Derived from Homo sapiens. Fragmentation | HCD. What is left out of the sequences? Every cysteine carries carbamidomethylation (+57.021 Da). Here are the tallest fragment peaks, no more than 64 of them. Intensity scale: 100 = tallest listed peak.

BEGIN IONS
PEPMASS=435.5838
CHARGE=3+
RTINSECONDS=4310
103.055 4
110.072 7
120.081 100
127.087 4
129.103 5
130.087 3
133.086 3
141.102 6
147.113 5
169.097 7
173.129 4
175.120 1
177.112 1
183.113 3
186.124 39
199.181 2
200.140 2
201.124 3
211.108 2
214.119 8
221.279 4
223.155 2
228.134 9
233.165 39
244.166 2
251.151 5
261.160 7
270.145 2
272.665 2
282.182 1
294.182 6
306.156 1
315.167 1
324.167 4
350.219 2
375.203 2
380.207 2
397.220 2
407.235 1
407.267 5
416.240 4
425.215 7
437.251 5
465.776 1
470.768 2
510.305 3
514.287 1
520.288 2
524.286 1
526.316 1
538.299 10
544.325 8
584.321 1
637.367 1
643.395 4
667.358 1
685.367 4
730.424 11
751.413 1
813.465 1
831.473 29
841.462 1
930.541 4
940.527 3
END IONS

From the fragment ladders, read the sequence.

The neutral mass calculated from the precursor m/z 435.5838 and charge 3+ is 1303.730 Da.

Take water plus a proton (19.018) as the start and read the y series from the C-terminus:
y1 147.113: +128.095 = K
y2 294.182: +147.069 = F
y3 407.267: +113.085 = L/I
y4 544.325: +137.058 = H
y5 643.395: +99.070 = V
y6 730.424: +87.029 = S
y7 831.473: +101.049 = T
y8 930.541: +99.068 = V
Gap from the last y ion to MH+: 374.20 = an unresolved gap

Reading the b ions from the N-terminus, with a proton (1.007) as the start:
b2 261.160: +260.153 = maybe F + L/I; order not shown
b3 375.203: +114.043 = N

The steps fix {260.153}NVTSVHLFK, where a mass stands for residues that they leave open. L is written for L/I.

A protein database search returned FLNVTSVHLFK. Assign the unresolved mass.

260.153 = FL (calculated 260.152)
Calculated mass 1303.729 Da; observed 1303.730 Da.

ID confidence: very strong, 99%
What each peak is:
y1 147.113
y2 294.182
y3 407.267
y4 544.325
y4++ 272.665
y5 643.395
y6 730.424
y7 831.473
y7++ 416.240
y8 930.541
y8++ 465.776
b2 261.160
b3 375.203
y1-H2O 129.103
y1-NH3 130.087
y4-H2O 526.316
y7-H2O 813.465
y7-H2O++ 407.235
y9-NH3++ 514.287
a2 233.165
internal-VT-CO 173.129
internal-VT-H2O 183.113
internal-NV-CO 186.124
internal-LN-CO 200.140
internal-VT 201.124
internal-NV 214.119
internal-HL-CO 223.155
internal-LN 228.134
internal-HL 251.151
internal-SVH-H2O 306.156
internal-NVT 315.167
internal-SVH 324.167
internal-VHL 350.219
internal-TSVH 425.215
internal-SVHL 437.251
imm H 110.072
imm F 120.081